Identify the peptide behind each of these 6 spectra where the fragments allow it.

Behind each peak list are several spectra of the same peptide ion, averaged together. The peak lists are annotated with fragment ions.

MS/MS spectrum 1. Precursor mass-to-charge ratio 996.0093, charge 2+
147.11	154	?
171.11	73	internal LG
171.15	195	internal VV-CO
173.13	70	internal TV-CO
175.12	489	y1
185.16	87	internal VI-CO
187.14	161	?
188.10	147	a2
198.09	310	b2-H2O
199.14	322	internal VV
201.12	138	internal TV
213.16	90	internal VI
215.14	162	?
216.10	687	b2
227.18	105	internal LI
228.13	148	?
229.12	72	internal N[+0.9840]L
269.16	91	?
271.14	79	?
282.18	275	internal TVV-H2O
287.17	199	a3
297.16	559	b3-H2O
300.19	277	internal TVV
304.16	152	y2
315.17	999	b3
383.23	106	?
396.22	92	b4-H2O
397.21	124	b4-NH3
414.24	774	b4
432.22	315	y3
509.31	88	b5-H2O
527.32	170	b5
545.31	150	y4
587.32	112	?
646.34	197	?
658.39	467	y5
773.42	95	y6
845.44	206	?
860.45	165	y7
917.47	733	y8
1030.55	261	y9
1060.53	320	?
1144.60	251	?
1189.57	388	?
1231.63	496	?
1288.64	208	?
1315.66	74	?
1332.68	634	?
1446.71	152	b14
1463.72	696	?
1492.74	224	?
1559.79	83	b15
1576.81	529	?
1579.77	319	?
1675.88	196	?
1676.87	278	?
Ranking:
  NTVVIMTSN[+0.9840]LGSDLIQER	99%
Modifications: deamidation on N9 | Cleavages seen: 13 of 17

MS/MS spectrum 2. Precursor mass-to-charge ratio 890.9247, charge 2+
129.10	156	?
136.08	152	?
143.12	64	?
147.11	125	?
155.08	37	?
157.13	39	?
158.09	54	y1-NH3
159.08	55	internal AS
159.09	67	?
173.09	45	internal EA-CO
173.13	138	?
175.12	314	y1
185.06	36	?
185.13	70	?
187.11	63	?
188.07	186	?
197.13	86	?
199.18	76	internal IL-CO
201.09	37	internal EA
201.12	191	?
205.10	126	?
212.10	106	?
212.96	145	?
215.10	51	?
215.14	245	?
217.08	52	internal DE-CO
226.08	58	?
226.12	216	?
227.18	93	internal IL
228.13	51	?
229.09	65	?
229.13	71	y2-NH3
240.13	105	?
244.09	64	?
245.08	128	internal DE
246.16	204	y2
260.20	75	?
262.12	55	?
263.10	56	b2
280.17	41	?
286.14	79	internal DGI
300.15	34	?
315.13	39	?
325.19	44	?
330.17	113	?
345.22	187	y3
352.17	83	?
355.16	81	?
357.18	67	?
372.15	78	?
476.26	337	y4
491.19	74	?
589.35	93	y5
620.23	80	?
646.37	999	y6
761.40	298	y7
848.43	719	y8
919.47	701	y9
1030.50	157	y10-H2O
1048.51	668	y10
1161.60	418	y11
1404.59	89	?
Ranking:
  N[+0.9840]FDEILEASDGIMVAR	99%
Modifications: deamidation on N1 | Cleavages seen: 12 of 15

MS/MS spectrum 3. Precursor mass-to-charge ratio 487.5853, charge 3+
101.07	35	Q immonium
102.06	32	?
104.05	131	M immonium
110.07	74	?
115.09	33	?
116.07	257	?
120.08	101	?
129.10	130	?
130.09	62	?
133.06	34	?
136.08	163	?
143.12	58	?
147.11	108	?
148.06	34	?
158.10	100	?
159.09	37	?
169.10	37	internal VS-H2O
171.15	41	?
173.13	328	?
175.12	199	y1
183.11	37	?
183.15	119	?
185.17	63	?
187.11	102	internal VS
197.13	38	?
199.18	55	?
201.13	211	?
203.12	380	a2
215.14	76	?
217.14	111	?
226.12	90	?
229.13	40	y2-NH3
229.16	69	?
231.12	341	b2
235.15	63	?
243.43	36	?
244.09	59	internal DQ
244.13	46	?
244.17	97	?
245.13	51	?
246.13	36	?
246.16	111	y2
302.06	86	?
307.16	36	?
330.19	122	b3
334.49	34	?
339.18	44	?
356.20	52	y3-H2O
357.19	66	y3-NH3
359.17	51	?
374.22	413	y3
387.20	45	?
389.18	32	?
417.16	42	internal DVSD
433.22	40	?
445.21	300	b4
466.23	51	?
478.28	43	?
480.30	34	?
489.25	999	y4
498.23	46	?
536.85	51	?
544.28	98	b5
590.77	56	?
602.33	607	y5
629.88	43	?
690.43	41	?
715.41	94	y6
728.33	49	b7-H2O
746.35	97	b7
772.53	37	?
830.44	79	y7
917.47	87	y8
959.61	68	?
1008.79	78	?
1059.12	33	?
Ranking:
  MVVDVSDLLDQAR	99%
Modifications: none | Cleavages seen: 11 of 12

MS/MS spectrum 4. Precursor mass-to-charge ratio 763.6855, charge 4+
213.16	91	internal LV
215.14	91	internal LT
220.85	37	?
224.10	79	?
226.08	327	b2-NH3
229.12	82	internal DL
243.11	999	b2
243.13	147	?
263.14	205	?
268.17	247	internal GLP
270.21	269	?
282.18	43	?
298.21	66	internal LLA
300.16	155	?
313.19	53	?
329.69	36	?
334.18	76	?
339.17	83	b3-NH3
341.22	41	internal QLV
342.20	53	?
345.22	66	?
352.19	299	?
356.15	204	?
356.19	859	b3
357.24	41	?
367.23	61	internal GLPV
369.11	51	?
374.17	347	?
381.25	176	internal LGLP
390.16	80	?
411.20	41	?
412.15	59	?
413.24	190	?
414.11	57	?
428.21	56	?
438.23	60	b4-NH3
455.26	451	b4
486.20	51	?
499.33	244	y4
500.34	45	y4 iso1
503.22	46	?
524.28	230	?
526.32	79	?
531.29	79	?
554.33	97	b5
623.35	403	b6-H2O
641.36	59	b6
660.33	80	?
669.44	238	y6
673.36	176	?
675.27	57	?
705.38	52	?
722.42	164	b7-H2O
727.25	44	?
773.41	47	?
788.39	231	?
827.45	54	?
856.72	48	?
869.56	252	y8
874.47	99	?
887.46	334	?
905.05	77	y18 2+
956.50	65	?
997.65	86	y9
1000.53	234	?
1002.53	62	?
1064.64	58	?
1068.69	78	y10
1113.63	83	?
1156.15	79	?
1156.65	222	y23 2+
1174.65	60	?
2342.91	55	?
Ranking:
  NQLVVSVPSGN[+0.9840]FGDLTAGLLAKSLGLPVKR	90%
Modifications: deamidation on N11 | Cleavages seen: 12 of 29

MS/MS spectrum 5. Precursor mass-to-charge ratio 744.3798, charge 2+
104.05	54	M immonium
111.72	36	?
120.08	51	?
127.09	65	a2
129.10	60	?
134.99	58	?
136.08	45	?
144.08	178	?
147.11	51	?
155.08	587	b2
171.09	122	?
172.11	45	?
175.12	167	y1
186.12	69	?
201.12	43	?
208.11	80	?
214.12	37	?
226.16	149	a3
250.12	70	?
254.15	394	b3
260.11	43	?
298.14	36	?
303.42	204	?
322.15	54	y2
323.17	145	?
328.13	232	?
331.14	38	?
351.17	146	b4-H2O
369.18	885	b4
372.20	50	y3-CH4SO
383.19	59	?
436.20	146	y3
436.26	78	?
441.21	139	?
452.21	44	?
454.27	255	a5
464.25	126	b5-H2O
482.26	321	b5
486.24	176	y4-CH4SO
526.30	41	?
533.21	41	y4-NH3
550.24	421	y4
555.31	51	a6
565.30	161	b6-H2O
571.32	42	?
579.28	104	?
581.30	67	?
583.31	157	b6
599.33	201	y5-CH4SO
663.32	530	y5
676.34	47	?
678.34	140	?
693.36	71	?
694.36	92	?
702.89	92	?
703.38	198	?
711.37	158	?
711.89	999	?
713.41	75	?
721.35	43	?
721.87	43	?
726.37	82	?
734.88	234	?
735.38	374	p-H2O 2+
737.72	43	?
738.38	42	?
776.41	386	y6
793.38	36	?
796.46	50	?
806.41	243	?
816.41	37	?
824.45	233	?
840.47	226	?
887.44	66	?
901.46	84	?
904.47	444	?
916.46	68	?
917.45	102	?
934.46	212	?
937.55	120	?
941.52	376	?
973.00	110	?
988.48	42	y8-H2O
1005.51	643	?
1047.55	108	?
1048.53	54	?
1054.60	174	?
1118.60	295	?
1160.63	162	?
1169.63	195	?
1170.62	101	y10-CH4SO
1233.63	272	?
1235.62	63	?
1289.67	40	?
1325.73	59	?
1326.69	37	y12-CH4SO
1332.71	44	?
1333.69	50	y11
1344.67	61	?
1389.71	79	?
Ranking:
  PGVDLTQ[+0.9840]LLNNM[+15.9949]R	75%
  PGVDLTQLLN[+0.9840]NM[+15.9949]R	25%
These differ only in where the modification sits.

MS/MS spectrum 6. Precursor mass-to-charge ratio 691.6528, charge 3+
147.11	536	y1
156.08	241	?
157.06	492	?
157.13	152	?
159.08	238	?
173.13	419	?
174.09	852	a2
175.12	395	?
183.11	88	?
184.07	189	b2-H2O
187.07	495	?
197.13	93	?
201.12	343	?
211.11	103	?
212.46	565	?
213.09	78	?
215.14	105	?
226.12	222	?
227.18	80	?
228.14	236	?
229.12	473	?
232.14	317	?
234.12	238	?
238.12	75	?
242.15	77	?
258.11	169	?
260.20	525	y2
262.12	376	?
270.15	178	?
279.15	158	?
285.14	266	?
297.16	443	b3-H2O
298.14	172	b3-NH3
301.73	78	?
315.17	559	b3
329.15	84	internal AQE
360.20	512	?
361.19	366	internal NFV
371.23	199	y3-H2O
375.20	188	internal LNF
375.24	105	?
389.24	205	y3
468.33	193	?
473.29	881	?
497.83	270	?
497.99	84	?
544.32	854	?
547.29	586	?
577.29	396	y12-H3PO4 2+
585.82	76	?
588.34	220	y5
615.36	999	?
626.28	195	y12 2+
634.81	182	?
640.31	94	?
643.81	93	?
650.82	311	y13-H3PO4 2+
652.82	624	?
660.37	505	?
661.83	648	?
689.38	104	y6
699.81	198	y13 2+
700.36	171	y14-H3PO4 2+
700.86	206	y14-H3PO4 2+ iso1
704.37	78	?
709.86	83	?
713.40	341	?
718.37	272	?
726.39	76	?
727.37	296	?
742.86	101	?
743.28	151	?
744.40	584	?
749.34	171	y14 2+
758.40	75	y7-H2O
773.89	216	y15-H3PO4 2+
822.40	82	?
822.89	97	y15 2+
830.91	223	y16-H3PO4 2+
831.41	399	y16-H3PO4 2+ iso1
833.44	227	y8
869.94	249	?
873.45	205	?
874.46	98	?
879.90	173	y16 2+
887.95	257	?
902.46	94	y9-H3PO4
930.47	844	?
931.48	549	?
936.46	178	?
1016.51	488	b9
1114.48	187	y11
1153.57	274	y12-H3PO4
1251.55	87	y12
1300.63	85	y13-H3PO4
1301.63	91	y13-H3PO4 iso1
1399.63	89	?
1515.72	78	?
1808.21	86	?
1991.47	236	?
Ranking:
  NSLNFVFHGGS[+79.9663]GSTAQEIK	90%
  NSLNFVFHGGSGS[+79.9663]TAQEIK	10%
These differ only in where the modification sits.
Modifications: phosphorylation on S11 | Cleavages seen: 13 of 18

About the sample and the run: Sample organism: Escherichia coli. Precursor fragmentation: HCD.